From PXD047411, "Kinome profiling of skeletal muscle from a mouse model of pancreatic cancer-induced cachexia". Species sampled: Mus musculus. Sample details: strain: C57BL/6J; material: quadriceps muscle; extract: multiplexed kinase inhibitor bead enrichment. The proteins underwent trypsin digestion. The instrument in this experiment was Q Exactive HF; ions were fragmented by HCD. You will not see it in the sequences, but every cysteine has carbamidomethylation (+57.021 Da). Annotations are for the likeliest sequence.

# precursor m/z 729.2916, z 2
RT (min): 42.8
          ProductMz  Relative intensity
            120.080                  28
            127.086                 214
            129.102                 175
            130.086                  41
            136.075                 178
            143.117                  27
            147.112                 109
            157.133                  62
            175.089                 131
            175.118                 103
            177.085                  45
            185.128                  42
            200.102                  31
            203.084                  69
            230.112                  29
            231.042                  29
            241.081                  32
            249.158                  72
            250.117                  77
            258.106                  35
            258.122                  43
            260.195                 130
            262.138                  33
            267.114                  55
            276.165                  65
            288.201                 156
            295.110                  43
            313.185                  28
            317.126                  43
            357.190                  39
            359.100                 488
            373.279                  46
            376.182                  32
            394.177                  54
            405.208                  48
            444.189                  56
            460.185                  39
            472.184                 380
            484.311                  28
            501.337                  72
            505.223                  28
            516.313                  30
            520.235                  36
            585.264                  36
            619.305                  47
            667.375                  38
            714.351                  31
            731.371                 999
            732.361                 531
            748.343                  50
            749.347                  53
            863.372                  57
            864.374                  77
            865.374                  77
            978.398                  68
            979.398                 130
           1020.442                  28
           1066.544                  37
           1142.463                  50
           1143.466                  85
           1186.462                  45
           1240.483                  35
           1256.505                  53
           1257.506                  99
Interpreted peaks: 136.075 (imm Y); 175.089 (a2); 175.118 (y1); 203.084 (b2); 276.165 (y2); 317.126 (b3); 405.208 (y3); 520.235 (y4); 619.305 (y5); 748.343 (y6); 863.372 (y7); 978.398 (y8)
What it could be: {"AMNYDDEVDETR": "fairly confident, 90%"}
Calculated monoisotopic mass: 1456.5776 Da
Share of listed intensity explained: 15%
Cleavages seen: 10 of 11
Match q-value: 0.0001
Organism: Mus musculus
Measured neutral mass: 1456.569 Da
Residues the ladder does not order: A1-M2